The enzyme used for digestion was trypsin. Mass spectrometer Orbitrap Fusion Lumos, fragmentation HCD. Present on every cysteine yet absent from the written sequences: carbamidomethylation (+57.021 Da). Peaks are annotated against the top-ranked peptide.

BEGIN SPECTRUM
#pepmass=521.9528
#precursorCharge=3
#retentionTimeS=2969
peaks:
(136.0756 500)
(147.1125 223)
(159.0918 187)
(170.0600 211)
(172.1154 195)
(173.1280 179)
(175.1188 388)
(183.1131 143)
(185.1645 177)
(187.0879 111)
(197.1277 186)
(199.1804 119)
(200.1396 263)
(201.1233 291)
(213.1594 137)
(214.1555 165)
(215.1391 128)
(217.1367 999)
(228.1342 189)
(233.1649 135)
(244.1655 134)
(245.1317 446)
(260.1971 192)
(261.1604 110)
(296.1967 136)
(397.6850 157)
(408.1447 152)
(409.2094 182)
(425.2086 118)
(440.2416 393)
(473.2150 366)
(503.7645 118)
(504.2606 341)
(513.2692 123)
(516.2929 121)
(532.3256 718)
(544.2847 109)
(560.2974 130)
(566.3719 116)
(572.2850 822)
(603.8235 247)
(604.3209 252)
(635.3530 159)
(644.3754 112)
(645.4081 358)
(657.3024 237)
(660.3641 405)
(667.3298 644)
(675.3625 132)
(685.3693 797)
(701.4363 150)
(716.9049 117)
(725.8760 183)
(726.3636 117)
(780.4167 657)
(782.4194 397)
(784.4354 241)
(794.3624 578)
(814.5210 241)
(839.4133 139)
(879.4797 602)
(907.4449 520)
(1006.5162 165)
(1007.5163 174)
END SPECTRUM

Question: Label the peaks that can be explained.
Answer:
175.1188: y1 +R
657.3024: y5
794.3624: y6 +H
397.6850: y6^2
907.4449: y7 +L
1006.5162: y8 +V
503.7645: y8^2
560.2974: y9^2 +L
603.8235: y10^2 +S
660.3641: y11^2 +L
716.9049: y12^2 +L
245.1317: b2 +ML
217.1367: a2
782.4194: precursor^2
136.0756: Y immonium
604.3209: y10^2 13C
1007.5163: y8 13C

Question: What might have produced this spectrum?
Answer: MLLSLVLHTYSMR
Match confidence: almost certain

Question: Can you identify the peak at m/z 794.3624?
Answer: mz=794.3624; ion=y6; description=the last 6 residues (HTYSMR), charge 1+